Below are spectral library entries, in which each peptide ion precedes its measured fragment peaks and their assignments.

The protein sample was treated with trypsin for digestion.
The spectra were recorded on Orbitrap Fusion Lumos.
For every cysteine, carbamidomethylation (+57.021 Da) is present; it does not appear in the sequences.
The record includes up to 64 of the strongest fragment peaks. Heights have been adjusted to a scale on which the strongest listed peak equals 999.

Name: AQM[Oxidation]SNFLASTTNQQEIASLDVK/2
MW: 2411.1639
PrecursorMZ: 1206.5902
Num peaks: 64
129.102 120 y1-18
147.113 273 y1
183.076 121 b2-17
200.102 583 b2
235.074 249 int. M[Oxidation]S
246.180 604 y2
252.099 122
276.101 90 int. QM[Oxidation]
316.150 301 int. SLD
347.137 383 b3
349.117 193 int. M[Oxidation]SN
349.154 120
361.207 429 y3
375.201 91 int. NFL
387.187 128 int. ASLD
399.131 95
416.158 100 b4-18
434.168 86 b4
449.180 104
460.149 116
474.292 189 y4
496.186 363 int. M[Oxidation]SNF
503.190 136
531.188 164 b5-17
561.323 759 y5
586.256 88
603.277 99
607.217 322
609.268 132
613.288 108
631.285 132 b6-64
632.361 999 y6
650.256 180
660.257 90
667.287 90 a6
678.256 131 b6-17
695.281 413 b6
744.360 89
745.449 512 y7
763.344 154
771.349 87
773.315 160
789.339 180
791.343 283 b7-17
808.357 114 b7
843.359 95
867.400 144
874.487 301 y8
885.411 91
902.418 96
938.423 92
956.436 103
973.458 246
985.521 142 y9-17
1002.546 269 y9
1113.563 117
1244.648 244 y11
1345.690 319 y12
1446.749 153 y13
1447.729 133
1533.776 539 y14
1604.821 620 y15
1717.886 98 y16
1718.911 107
Confidence in the match: 0.99

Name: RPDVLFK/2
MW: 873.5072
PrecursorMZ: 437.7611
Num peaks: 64
110.063 37
110.071 447
115.086 35
120.081 612 imm. F
129.102 999 y1-18
130.086 533 y1-17
136.075 64
147.113 585 y1
152.081 43
159.091 203
166.060 102
175.118 84
184.108 51
185.092 87
197.164 75
201.123 42
212.103 49
220.108 62
237.134 324 b2-17
239.113 111
249.097 55
253.177 95
254.160 84 b2
259.141 186
267.108 425
294.180 260 y2
302.129 54
313.666 47
316.154 75
320.135 655
333.192 208
336.202 132
338.145 389
366.137 46
366.178 497
369.187 541 b3
387.225 71
409.217 129
427.215 42
429.740 82
432.261 62
444.246 43
467.275 55
468.256 827 b4
488.214 36
506.333 43 y4
515.316 39
529.271 56
543.312 51
553.344 271 a5
564.314 37 b5-17
581.339 985 b5
626.328 87
634.316 253
650.284 108
683.389 113
700.412 501 a6
718.408 45 y6
728.405 376 b6
745.443 45
746.419 81
747.401 275
761.325 37
778.345 63
Confidence in the match: 0.99